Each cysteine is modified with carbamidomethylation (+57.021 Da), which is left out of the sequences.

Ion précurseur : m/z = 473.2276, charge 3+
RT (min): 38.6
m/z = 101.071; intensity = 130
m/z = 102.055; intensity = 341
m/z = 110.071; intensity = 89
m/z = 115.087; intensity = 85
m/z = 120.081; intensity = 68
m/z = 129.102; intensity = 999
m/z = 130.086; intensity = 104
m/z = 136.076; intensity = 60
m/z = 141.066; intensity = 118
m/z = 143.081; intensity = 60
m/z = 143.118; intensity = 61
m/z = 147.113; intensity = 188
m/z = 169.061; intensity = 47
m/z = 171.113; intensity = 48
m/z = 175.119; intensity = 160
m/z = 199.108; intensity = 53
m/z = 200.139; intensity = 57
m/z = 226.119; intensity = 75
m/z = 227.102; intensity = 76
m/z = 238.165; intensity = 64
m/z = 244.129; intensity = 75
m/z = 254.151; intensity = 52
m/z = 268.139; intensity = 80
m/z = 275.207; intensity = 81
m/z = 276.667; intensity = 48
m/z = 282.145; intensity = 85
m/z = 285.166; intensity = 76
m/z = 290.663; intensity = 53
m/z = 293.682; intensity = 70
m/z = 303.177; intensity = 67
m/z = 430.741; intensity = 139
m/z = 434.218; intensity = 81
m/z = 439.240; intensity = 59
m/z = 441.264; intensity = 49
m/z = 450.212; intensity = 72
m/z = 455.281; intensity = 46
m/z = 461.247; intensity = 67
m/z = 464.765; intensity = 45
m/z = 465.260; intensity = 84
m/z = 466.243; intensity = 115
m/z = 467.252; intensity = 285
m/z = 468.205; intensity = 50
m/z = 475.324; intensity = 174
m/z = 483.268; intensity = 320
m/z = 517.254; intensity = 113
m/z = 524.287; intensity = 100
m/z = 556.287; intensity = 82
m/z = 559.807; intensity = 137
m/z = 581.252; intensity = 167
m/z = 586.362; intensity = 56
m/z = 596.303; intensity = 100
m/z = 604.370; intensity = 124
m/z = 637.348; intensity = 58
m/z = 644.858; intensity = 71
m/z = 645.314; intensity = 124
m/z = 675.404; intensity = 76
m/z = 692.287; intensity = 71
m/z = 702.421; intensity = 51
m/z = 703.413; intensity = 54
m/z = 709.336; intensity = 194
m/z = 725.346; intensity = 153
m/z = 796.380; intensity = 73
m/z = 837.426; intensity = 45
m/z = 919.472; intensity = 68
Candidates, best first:
1. QRPTPEQMM[Oxidation]QR (60%)
2. QRPTPEQM[Oxidation]MQR (40%)
Assignments, taking the likeliest candidate:
| m/z | ion |
|---|---|
| 101.071 | a1 |
| 102.055 | imm. E |
| 175.119 | y1 |
| 268.139 | b2-NH3 |
| 282.145 | b5-NH3²⁺ |
| 285.166 | b2 |
| 290.663 | b5²⁺ |
| 303.177 | y2 |
| 450.212 | y3 |
| 465.260 | b4-H2O |
| 466.243 | b4-NH3 |
| 468.205 | y7²⁺ |
| 483.268 | b4 |
| 517.254 | y4-CH4SO |
| 581.252 | y4 |
| 645.314 | y10²⁺ |
| 692.287 | y5-NH3 |
| 709.336 | prec²⁺ |
| 837.426 | b7 |

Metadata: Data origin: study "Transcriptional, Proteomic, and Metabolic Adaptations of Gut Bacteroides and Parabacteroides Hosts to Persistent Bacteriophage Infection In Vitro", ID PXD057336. Cleaved with trypsin. The instrument was Orbitrap Exploris 480, and the fragmentation method was HCD.